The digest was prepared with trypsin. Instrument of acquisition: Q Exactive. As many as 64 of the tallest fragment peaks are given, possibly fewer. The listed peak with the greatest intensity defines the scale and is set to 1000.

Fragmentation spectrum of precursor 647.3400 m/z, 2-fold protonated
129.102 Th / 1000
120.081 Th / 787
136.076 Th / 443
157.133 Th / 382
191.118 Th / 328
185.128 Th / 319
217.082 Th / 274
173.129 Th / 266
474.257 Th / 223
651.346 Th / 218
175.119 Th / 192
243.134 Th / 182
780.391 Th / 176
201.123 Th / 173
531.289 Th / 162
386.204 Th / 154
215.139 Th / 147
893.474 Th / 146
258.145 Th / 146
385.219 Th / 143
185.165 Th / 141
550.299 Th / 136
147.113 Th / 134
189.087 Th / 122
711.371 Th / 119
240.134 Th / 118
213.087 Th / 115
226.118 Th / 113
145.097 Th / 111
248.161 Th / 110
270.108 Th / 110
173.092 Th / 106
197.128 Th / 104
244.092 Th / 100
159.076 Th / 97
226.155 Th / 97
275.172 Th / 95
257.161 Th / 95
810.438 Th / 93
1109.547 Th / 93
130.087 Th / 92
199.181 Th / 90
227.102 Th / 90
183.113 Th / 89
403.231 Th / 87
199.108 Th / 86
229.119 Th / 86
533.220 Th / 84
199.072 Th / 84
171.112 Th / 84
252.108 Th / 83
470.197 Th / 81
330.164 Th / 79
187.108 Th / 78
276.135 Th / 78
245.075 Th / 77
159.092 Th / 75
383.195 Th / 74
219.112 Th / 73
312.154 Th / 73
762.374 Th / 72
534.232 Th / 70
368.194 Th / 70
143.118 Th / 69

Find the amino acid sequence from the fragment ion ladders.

The precursor sits at m/z 647.3400 with charge 2+, so the neutral mass is 1292.665 Da.

Series: y; read from: C-terminus; start: water plus a proton (19.018):
y1 147.113: +128.095 = K
y2 275.172: +128.059 = Q
y3 403.231: +128.059 = Q
y4 550.299: +147.068 = F
y5 651.346: +101.047 = T
y6 780.391: +129.045 = E
y7 893.474: +113.083 = L/I
y9 1109.547: +216.073 = possibly D + T, or E + S
How far from the last y ion to MH+? 184.13 = possibly A + L/I

Result: {184.13}{216.073}LETFQQK, incomplete where a mass is shown. Mass does not tell L from I, so L stands for either.

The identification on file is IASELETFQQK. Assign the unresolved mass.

- IA: calculated 184.121, observed 184.13
- SE: calculated 216.075, observed 216.073
Calculated mass 1292.661 Da; observed 1292.665 Da.

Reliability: 0.99
Fragment ions:
147.113	y(1)+
275.172	y(2)+
403.231	y(3)+
550.299	y(4)+
651.346	y(5)+
780.391	y(6)+
893.474	y(7)+
1109.547	y(9)+
185.128	b(2)+
129.102	y(1)-H2O+
130.087	y(1)-NH3+
257.161	y(2)-H2O+
258.145	y(2)-NH3+
385.219	y(3)-H2O+
386.204	y(3)-NH3+
762.374	y(6)-H2O+
383.195	b(4)-H2O+
157.133	a(2)+
312.154	SEL-H2O internal
330.164	SEL internal
120.081	imm. F